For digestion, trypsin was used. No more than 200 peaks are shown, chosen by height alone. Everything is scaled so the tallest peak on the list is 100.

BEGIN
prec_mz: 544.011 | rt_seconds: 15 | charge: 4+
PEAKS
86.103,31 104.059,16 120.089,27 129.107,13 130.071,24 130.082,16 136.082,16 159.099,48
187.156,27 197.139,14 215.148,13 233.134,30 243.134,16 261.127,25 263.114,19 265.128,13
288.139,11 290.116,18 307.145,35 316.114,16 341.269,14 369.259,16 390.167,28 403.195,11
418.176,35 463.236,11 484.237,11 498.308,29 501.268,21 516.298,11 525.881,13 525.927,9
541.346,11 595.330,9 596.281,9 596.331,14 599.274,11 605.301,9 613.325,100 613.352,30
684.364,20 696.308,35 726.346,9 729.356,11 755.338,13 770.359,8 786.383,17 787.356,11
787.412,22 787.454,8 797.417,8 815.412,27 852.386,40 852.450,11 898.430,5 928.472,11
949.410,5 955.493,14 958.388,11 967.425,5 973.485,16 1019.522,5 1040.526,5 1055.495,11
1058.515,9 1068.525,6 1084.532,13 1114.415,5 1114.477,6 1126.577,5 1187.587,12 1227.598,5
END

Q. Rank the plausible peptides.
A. RVLEDAMWTLFDPYEC(cam)K
Estimated confidence: 0.99

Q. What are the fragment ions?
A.
307.145	y2
696.308	y5
958.388	y7
369.259	b3
498.308	b4
613.325	b5
684.364	b6
815.412	b7
290.116	y2-NH3
418.176	y3-H2O
595.330	b5-H2O
1084.532	b9-H2O
341.269	a3
787.412	a7
316.114	internal EDA
390.167	internal PYE

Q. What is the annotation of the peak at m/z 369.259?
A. m/z 369.259: b3, the first 3 residues (RVL), charge 1+.

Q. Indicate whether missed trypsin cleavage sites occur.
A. Count: 1. Location: after R1.

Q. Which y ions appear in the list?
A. y2, y5 and y7.